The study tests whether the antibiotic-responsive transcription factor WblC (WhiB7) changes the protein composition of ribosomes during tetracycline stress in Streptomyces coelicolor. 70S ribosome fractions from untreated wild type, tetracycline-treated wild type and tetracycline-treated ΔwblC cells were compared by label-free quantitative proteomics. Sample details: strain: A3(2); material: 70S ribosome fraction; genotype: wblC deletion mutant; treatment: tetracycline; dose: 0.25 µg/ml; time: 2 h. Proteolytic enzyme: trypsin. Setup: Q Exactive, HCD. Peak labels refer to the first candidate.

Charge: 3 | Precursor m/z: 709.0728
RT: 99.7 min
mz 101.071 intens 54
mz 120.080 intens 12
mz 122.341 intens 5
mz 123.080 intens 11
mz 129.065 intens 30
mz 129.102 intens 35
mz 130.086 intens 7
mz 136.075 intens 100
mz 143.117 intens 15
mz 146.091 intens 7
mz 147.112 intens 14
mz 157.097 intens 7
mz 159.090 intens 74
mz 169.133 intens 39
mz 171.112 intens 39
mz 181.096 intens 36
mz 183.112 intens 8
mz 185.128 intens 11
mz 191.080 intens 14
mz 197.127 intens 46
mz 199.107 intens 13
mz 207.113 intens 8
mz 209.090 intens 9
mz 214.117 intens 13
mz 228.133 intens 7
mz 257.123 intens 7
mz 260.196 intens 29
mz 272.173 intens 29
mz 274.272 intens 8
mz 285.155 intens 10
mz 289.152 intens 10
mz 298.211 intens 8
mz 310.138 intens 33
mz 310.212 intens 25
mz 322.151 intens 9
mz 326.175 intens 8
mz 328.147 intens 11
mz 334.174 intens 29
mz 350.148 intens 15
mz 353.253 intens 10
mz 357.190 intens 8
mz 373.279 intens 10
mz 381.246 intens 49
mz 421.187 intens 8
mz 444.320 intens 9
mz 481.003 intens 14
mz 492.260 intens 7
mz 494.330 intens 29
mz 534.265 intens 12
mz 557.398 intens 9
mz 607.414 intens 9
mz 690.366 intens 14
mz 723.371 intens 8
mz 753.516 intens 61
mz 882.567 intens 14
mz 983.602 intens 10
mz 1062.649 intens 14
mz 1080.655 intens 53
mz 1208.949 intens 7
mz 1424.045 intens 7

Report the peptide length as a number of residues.
It contains 20 residues.

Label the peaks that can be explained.
147.112  y1 +K
260.196  y2 +L
373.279  y3 +I
444.320  y4 +A
557.398  y5 +L
753.516  y7 +PV
882.567  y8 +E
983.602  y9 +T
1080.655  y10 +P
171.112  b2 +VA
334.174  b3 +Y
690.366  b6 +WLG
129.102  y1-H2O
130.086  y1-NH3
1062.649  y10-H2O
143.117  a2
129.065  GA internal
157.097  GV internal
169.133  PV-CO internal
181.096  PT-H2O internal
185.128  LA internal
197.127  PV internal
199.107  PT internal
214.117  GVG internal
228.133  VGA internal
257.123  GAQ internal
285.155  GVGA internal
298.211  LAI internal
310.138  PTE-H2O internal
310.212  PVL internal
322.151  YW-CO internal
328.147  PTE internal
350.148  YW internal
357.190  WLG internal
381.246  PVLA internal
421.187  AYW internal
494.330  PVLAI internal
534.265  AYWL internal
607.414  PVLAIL internal
101.071  imm Q
136.075  imm Y
159.090  imm W

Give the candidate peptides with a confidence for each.
VAYWLGVGAQPTEPVLAILK
Estimated confidence: 0.99

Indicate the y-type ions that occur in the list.
y1, y2, y3, y4, y5, y7, y8, y9 and y10.

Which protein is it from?
Small ribosomal subunit protein bS16 (rpsP, O69879), residues 56 to 75.

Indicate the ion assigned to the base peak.
Peak m/z 136.075 -> imm Y: the immonium ion of tyrosine.